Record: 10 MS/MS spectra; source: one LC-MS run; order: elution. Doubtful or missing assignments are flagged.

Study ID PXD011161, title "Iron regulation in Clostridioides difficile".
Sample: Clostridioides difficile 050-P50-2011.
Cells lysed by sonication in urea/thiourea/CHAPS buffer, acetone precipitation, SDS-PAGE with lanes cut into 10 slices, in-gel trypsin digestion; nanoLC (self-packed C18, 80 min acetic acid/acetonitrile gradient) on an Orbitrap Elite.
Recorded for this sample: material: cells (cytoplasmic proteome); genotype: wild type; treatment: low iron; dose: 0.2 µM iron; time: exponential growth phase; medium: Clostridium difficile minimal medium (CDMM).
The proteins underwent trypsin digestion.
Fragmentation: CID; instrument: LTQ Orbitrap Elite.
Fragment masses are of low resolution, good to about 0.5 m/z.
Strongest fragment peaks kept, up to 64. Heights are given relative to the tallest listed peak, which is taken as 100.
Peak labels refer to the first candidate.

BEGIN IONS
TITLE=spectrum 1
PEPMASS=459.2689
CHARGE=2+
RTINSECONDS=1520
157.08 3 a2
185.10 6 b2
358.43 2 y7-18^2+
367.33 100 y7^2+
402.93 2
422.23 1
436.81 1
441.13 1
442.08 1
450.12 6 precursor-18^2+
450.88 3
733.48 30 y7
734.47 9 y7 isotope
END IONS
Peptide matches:
* IAPTISTSK (0.90)
Explained intensity: 94%
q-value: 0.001
Neutral mass: 916.523 Da

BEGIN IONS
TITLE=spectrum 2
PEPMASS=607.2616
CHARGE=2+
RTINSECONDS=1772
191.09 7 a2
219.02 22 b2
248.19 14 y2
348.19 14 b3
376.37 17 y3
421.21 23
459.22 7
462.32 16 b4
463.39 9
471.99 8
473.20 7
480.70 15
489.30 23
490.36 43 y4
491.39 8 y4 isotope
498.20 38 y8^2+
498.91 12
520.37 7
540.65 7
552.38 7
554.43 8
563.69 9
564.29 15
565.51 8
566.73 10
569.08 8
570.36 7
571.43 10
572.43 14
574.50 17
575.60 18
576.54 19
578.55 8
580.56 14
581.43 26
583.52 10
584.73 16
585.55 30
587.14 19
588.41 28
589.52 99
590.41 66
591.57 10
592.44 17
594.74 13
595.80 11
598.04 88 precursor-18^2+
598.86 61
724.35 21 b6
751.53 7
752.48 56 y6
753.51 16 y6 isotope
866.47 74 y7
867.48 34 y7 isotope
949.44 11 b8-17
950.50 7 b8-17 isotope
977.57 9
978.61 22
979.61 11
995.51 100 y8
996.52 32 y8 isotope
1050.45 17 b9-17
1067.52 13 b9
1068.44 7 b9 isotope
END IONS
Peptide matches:
* SMENFDNQTK (0.99)
Explained intensity: 47%
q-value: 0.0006
Neutral mass: 1212.509 Da

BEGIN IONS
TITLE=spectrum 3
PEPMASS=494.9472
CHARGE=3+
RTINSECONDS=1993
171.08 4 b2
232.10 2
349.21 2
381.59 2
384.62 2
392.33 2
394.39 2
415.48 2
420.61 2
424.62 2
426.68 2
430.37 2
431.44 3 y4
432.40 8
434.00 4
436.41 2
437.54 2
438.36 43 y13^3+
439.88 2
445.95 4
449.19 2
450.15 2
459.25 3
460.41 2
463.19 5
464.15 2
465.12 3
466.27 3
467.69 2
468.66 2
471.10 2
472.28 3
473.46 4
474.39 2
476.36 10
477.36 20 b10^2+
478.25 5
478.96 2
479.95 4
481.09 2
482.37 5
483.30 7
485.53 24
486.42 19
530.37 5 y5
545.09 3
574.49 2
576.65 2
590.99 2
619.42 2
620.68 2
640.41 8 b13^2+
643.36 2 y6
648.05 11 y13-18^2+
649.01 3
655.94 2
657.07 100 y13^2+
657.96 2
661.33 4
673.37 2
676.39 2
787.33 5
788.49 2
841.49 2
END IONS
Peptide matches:
* AVPKDGGTNLVQVGK (0.99)
Explained intensity: 51%
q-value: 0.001
Source protein: Precursor of the S-layer proteins (slpA, Q183M8)
Position in protein: 689-703
Protein's organism: Clostridioides difficile
Neutral mass: 1481.820 Da

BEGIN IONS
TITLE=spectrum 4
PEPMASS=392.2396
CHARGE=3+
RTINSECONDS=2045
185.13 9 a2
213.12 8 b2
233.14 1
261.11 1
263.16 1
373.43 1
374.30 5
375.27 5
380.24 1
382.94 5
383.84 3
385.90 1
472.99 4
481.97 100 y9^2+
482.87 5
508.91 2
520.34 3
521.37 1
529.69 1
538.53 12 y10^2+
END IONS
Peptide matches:
* VIGTSIESIKK (0.60)
Neutral mass: 1173.697 Da

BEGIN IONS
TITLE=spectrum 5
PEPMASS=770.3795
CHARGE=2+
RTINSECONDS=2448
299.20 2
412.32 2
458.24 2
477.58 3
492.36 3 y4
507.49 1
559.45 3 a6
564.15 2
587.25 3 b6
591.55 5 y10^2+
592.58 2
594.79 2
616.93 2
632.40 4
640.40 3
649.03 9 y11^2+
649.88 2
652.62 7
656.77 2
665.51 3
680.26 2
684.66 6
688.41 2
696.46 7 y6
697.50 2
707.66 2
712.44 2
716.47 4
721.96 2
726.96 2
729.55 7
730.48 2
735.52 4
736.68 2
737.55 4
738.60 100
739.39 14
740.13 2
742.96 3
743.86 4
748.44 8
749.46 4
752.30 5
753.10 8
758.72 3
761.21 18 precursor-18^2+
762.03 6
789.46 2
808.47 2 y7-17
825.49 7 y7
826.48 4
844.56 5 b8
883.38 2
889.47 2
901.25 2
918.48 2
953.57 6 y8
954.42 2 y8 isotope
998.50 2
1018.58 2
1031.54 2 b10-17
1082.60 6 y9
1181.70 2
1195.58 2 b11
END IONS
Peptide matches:
* TAADVEKEGM(ox)FIGR (0.99)
Explained intensity: 24%
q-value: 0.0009
Source protein: Leucine--tRNA ligase (leuS, Q182K8)
Position in protein: 297-310
Protein's organism: Clostridioides difficile
Neutral mass: 1538.744 Da

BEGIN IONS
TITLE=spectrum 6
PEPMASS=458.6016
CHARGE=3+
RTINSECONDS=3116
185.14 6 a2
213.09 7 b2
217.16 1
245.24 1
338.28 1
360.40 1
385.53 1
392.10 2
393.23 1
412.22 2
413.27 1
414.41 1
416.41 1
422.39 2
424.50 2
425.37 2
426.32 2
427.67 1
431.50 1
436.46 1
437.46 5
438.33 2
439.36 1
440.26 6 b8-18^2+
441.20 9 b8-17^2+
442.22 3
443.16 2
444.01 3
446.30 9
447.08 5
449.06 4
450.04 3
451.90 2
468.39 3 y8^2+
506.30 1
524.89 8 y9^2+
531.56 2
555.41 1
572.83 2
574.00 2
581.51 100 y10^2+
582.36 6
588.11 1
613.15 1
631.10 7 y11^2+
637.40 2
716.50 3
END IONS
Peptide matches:
* LVLLIEDTDKSK (0.90)
Explained intensity: 63%
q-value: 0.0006
Source protein: DUF5724 domain-containing protein (NCTC13307_00361, A0A381I695)
Position in protein: 110-121
Protein's organism: Clostridioides difficile
Neutral mass: 1372.783 Da

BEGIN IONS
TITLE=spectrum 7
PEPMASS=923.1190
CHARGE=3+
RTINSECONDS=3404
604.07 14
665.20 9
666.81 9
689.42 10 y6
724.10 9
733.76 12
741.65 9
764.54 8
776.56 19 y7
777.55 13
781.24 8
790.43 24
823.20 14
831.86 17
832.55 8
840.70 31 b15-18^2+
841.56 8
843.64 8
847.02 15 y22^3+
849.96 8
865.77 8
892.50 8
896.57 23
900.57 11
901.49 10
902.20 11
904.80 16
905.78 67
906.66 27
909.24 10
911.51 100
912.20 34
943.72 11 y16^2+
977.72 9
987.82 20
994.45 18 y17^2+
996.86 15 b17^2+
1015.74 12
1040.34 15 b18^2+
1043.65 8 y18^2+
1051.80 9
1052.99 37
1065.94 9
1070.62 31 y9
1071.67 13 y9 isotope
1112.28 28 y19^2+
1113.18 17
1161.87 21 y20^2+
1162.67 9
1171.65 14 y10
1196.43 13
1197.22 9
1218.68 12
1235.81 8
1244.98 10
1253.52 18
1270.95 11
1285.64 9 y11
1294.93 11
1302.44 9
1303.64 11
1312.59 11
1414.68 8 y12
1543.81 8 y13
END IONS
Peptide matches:
* QTTDVHVTKVDEENTFFSSNEIVK (0.99)
Explained intensity: 27%
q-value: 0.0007
Neutral mass: 2766.335 Da

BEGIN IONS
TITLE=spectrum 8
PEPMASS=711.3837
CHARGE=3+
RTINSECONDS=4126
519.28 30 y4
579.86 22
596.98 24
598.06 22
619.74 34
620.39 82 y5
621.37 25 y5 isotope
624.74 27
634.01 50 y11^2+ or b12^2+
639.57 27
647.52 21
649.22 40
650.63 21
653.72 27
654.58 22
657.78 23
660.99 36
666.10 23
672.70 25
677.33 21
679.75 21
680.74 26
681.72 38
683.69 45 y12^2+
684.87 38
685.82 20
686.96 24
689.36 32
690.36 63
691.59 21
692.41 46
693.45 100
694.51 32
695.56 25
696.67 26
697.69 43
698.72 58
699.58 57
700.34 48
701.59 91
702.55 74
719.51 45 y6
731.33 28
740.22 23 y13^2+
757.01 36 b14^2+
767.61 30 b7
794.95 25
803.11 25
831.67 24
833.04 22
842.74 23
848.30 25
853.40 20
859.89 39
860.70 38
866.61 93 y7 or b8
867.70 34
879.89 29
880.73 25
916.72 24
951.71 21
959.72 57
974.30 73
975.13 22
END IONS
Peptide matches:
* LGNKLQLVGDDLFVTNTER (0.90)
Explained intensity: 20%
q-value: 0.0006
Source protein: Enolase (eno, Q181T5)
Position in protein: 305-323
Protein's organism: Clostridioides difficile
Neutral mass: 2131.129 Da

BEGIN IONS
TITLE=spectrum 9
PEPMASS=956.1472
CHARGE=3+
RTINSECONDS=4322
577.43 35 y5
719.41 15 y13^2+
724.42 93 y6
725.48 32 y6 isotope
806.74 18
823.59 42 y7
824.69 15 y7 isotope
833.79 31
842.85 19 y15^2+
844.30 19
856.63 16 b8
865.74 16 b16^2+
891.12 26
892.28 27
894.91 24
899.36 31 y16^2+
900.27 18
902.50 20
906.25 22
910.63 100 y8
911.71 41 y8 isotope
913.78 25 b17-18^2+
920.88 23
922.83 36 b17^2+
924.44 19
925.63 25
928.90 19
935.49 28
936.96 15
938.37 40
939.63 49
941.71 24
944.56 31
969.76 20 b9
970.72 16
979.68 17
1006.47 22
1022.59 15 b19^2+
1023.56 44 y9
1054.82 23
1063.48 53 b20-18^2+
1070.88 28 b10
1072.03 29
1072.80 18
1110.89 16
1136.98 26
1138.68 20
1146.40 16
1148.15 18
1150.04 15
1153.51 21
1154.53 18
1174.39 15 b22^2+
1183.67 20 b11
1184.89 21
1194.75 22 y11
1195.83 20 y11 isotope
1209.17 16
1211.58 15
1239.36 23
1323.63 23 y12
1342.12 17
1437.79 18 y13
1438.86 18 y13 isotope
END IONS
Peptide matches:
* VTDKNLNALTIM(ox)VNEGNLSVFGEESR (0.99)
Explained intensity: 49%
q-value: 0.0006
Neutral mass: 2865.420 Da

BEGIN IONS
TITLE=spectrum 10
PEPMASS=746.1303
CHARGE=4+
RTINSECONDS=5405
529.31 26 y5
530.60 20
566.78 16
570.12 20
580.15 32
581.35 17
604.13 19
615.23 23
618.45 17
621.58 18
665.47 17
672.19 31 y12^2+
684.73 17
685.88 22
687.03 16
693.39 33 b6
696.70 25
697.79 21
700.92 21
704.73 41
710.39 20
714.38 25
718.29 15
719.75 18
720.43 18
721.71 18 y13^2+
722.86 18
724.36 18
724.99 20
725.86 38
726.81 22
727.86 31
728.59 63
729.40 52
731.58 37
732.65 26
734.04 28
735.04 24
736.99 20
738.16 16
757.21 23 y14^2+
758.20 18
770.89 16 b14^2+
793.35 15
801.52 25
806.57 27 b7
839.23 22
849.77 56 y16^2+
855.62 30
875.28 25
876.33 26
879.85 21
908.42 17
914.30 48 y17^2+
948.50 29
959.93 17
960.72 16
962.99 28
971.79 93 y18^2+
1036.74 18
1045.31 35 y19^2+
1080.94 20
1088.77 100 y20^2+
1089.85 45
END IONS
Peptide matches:
* RNDGSYISFDENAAVIIKDDKTPVGTR (0.99)
Explained intensity: 29%
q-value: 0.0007
Source protein: Large ribosomal subunit protein uL14 (rplN, Q18CG7)
Position in protein: 71-97
Protein's organism: Clostridioides difficile
Neutral mass: 2980.492 Da